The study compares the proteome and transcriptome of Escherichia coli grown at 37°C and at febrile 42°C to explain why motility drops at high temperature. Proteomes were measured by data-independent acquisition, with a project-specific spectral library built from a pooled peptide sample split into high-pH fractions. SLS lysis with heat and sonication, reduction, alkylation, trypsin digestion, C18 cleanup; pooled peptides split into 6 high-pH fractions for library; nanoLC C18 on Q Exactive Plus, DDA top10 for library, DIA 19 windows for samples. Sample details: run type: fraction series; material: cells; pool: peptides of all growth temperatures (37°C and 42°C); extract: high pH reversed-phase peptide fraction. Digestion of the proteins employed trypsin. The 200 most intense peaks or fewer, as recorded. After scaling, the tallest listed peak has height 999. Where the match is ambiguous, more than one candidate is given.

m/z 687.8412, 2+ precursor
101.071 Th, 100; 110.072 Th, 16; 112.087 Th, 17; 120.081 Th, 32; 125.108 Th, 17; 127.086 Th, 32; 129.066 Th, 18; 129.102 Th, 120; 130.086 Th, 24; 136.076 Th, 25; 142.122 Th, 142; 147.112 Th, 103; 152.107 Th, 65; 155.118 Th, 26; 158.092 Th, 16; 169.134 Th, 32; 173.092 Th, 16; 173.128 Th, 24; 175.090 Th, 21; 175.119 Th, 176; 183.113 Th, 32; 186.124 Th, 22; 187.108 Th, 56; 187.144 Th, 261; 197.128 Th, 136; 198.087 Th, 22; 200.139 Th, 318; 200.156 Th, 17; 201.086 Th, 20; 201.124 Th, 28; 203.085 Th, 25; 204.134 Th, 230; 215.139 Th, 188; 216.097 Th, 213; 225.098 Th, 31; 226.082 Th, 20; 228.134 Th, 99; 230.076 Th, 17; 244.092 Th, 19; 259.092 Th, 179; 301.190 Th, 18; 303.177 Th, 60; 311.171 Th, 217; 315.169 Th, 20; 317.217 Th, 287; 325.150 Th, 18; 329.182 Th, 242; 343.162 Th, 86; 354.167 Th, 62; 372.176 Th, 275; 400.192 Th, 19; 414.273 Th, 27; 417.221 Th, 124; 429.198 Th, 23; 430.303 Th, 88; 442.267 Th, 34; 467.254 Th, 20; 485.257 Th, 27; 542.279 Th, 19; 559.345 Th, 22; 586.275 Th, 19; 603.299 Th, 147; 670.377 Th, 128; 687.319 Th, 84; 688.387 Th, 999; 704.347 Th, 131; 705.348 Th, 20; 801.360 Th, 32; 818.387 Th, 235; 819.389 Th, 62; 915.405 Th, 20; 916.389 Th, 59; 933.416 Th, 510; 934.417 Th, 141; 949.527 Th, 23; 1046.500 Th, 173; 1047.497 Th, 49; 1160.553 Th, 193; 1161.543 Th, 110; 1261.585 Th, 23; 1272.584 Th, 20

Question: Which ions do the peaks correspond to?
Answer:
101.07 Imm-Q
112.09 Imm-R-NH3
158.09 y1-NH3
175.12 y1
187.14 a2
197.13 b2-H2O
198.09 TN-H2O internal
200.14 NI-CO internal
215.14 b2
216.10 TN internal
228.13 NI internal
230.08 DN internal
301.19 a3
303.18 y2
311.17 b3-H2O
329.18 b3
343.16 NID internal
400.19 y3-NH3
414.27 a4
417.22 y3
442.27 b4
586.28 y4-NH3
603.30 y4
704.35 y5
705.35 y5 13C
801.36 y6-NH3
818.39 y6
819.39 y6 13C
915.41 y7-H2O
916.39 y7-NH3
933.42 y7
934.42 y7 13C
1046.50 y8
1047.50 y8 13C
1160.55 y9
1261.59 y10

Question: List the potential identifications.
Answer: LTNIDNTWNQR (0.99)

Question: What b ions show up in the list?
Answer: b2, b3 and b4.

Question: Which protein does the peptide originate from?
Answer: Uncharacterized protein YgiM (ygiM, P0ADU0), residues 109 to 119.